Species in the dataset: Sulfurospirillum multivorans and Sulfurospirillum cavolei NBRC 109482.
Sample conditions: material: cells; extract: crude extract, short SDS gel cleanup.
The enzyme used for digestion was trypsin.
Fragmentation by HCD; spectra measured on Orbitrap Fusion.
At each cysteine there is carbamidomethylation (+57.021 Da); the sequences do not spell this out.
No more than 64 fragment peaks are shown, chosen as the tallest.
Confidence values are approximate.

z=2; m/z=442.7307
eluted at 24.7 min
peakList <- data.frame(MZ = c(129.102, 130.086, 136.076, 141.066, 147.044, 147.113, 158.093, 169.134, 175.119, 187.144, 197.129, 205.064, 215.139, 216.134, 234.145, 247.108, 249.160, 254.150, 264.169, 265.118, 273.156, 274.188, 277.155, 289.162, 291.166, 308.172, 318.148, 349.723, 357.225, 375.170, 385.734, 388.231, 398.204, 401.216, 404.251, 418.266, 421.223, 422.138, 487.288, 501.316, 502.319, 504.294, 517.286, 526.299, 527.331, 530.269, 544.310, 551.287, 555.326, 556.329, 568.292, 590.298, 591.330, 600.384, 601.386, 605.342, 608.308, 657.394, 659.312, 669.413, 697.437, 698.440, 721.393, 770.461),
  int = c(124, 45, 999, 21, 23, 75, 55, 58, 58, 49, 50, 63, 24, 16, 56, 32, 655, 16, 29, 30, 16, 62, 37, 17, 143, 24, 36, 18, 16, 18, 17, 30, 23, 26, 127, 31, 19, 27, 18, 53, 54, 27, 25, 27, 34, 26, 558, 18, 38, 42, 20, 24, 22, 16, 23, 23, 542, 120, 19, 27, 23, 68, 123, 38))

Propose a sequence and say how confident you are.
YIGM[Oxidation]IGSK
Confidence: high, 99%

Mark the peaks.
129.10 = y1-18, 130.09 = y1-17, 136.08 = immonium Y, 147.11 = y1, 205.06 = internal GM[Oxidation], 216.13 = y2-18, 234.15 = y2, 249.16 = a2, 273.16 = y3-18, 277.16 = b2, 291.17 = y3, 318.15 = internal IGM[Oxidation], 375.17 = internal GM[Oxidation]IG, 404.25 = y4, 487.29 = y5-64, 544.31 = y6-64, 551.29 = y5, 590.30 = y6-18, 608.31 = y6, 657.39 = y7-64, 721.39 = y7

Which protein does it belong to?
Molybdenum dehydrogenase (CFH80_02190, A0A2D3WF97, Sulfurospirillum cavolei), residues 284 to 291; number of other genes with the same peptide: 1.

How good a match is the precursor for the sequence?
From the calculated m/z, 442.7309, an error of -0.6 ppm follows.

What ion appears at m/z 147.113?
m/z 147.113 is due to y1, that is, the last residue (K), charge 1+.

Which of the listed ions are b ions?
b2.